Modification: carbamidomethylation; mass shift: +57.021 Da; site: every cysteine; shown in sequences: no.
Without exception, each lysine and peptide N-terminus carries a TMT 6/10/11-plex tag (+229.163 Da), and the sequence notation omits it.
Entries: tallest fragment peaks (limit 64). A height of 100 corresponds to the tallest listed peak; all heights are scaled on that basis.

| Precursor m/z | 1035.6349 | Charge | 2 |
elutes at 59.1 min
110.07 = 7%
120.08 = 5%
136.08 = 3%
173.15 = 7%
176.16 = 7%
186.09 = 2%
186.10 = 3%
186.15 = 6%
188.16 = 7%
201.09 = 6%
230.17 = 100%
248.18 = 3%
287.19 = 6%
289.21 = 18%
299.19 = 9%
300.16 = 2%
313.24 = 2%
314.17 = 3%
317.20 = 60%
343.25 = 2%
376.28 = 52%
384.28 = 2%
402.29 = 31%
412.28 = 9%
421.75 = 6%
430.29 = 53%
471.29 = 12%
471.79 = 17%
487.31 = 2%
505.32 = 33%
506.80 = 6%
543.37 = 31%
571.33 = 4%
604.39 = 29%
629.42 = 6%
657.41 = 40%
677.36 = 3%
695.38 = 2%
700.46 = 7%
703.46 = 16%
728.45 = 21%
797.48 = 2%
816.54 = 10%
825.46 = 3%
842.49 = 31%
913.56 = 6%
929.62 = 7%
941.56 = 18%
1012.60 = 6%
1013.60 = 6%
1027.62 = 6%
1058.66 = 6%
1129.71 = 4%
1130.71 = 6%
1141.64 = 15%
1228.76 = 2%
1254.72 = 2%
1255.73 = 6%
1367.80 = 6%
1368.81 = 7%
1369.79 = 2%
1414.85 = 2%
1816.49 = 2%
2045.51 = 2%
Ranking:
1) SILNANVAELLVVEK	confident, 99%
Modified residues: only the fixed ones
Calculated monoisotopic mass: 2069.2502 Da
Matched intensity: 82%
Bonds covered: 14 of 14
Measured neutral mass: 2069.255 Da
Residues whose order the peaks leave open: none
Fragment matches:
- internal NA, 186.09
- internal AE, 201.09
- whole tag, 230.17
- a1, 289.21
- internal VAE, 300.16
- internal AEL, 314.17
- b1, 317.20
- y1, 376.28
- a2, 402.29
- b2-H2O, 412.28
- b2, 430.29
- y2-H2O, 487.31
- y2, 505.32
- b3, 543.37
- y3, 604.39
- a4, 629.42
- b4, 657.41
- a5, 700.46
- y4, 703.46
- b5, 728.45
- y5, 816.54
- b6-NH3, 825.46
- b6, 842.49
- a7, 913.56
- y6, 929.62
- b7, 941.56
- b8, 1012.60
- b8 13C, 1013.60
- y7, 1058.66
- y8, 1129.71
- b9, 1141.64
- y9, 1228.76
- b10, 1254.72
- b11, 1367.80
- b11 13C, 1368.81

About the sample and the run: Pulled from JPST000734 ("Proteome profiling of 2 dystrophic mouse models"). Source organism: Mus musculus. Recorded for this sample: strain: C57BL/6 background; material: tibialis anterior muscle; health: mixed: healthy and Duchenne muscular dystrophy models; time: 80 weeks of age; multiplexed genotypes: wild type, mdx, mdx52 (3 mice each); fraction: IEF fraction 59. Peptides were produced with trypsin as the protease. For these measurements the instrument was Q Exactive and fragmentation was done by HCD.